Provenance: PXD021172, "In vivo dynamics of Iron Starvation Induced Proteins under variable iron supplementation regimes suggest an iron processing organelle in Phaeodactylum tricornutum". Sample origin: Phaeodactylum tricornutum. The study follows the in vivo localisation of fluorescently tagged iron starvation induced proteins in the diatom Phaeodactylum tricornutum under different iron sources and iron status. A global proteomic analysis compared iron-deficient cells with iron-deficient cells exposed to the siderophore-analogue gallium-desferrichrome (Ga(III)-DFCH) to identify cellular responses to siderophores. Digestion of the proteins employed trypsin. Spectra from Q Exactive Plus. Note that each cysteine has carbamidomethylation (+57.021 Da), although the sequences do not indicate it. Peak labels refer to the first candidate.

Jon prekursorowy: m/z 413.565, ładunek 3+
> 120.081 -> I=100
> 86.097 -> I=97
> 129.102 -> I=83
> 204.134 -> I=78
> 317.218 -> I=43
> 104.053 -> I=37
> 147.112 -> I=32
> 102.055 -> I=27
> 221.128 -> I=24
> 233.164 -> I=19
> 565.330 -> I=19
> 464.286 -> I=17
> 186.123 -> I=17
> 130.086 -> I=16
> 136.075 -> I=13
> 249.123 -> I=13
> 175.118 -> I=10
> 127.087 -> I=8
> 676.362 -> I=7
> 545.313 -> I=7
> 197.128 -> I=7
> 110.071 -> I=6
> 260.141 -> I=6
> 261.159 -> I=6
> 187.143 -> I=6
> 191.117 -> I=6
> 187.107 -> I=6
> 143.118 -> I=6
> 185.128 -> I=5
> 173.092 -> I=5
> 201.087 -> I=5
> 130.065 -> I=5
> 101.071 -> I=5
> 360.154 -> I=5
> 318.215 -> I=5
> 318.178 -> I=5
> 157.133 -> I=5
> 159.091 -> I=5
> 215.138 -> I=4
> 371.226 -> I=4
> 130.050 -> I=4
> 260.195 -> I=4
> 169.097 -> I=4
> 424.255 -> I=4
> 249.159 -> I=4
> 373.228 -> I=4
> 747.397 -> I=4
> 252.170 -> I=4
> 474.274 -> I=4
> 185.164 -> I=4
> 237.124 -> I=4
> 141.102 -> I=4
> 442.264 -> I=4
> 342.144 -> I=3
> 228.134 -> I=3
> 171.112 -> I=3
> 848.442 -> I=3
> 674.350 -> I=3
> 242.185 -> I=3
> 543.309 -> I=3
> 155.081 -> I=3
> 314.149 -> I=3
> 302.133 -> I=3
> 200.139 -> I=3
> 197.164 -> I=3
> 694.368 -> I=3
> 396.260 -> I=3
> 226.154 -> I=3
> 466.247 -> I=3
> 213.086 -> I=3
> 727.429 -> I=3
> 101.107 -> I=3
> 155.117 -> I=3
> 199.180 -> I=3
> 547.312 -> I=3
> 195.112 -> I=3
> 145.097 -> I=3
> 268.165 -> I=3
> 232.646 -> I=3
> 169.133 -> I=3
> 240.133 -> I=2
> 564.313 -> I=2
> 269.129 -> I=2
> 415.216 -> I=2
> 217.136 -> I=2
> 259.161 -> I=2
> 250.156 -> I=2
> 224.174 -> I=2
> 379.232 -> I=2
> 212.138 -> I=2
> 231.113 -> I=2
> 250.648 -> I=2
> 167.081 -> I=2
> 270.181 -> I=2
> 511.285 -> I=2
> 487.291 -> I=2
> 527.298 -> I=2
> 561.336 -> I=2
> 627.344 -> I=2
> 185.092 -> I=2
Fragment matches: y1+ (147.112), y2+ (204.134), y3+ (317.218), y4+ (464.286), y4++ (232.646), y5+ (565.330), y6+ (694.368), b2+ (260.141), b3+ (373.228), b4+ (474.274), b5+ (545.313), b6+ (674.350), y1-H2O+ (129.102), y1-NH3+ (130.086), y2-H2O+ (186.123), y2-NH3+ (187.107), y6-H2O+ (676.362), y7-H2O+ (747.397), y8-H2O+ (848.442), b5-H2O+ (527.298), int. LG-CO (143.118), int. TA-CO (145.097), int. TA-H2O (155.081), int. LG (171.112), int. TA (173.092), int. LT-CO (187.143), int. LT-H2O (197.128), int. AE (201.087), int. LT (215.138), int. TF-CO (221.128), int. TF-H2O (231.113), int. FL-CO (233.164), int. KL (242.185), int. TF (249.123), int. FL (261.159), int. TAE (302.133), int. FLG (318.178), int. LTAE (415.216), immonium L/I (86.097), immonium K (101.107), immonium E (102.055), immonium M (104.053), immonium F (120.081)
Suggested sequence: MKLTAETFLGK, 0.99
Share of listed intensity explained: 78%
Bond coverage: 9 of 10
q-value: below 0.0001
Source protein: BiP (Q41074)
Organism: Phaeodactylum tricornutum
Order not fixed by the main ion series: M1-K2